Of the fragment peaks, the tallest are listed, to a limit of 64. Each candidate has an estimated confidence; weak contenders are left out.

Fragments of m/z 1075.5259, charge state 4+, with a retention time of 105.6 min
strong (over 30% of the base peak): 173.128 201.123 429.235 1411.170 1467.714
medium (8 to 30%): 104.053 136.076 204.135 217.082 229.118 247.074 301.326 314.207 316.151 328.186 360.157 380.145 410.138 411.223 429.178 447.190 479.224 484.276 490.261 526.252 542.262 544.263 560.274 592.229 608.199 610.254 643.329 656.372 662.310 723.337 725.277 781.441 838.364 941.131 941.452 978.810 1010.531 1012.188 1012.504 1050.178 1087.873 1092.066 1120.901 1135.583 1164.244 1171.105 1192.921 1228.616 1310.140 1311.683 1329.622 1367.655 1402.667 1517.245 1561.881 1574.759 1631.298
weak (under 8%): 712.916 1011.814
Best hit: SLIDMYSEVLDVLSDYDASYNTQDHLPRVVVVGDQSAGK
Posterior probability: 99%
Also possible: -
Chemical formula: C187H292N48O66S | Calculated mass: 4298.0689 Da | Precursor error: +1.3 ppm | Share of listed intensity explained: 79% | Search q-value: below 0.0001 | Neutral mass: 4298.074 Da | Stretches of unproven order: S1-L2, S7-E8, N21-D24, P27-V32, G33-D34, Q35-A37, G38-K39
Assigned peaks:
b2+: 201.123
a2+: 173.128
y26++: 1411.170
b4+: 429.235
y27++: 1467.714
internal-VLD: 328.186
internal-SEV: 316.151
y22++: 1171.105
y5+: 490.261
y24++: 1310.140
y25++: 1367.655
y13++: 656.372
y23++: 1228.616
y21++: 1135.583
y27+++: 978.810
internal-ID: 229.118
b5+: 560.274
b4-H2O+: 411.223
y29++: 1574.759
y30+++: 1087.873
internal-SE: 217.082
b3+: 314.207
y19++: 1010.531
imm Y: 136.076
y33+++: 1192.921
y20++: 1092.066
y29+++: 1050.178
y15++: 781.441
y7+: 662.310
y28++: 1517.245
y30++: 1631.298
internal-DM: 247.074
b6+: 723.337
y26-NH3++: 1402.667
internal-IDM: 360.157
internal-DMY: 410.138
b5-H2O+: 542.262
internal-YSE: 380.145
y31+++: 1120.901
y15+: 1561.881
y2+: 204.135
imm M: 104.053
y14++: 712.916

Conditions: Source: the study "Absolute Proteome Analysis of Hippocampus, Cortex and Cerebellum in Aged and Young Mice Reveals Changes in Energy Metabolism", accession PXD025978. Taxonomy: Mus musculus. Recorded for this sample: strain: C57BL/10J; extract: SDS lysate, MED FASP LysC and trypsin digest. Protein digestion was performed with trypsin. For these measurements the instrument was Q Exactive HF and fragmentation was done by HCD.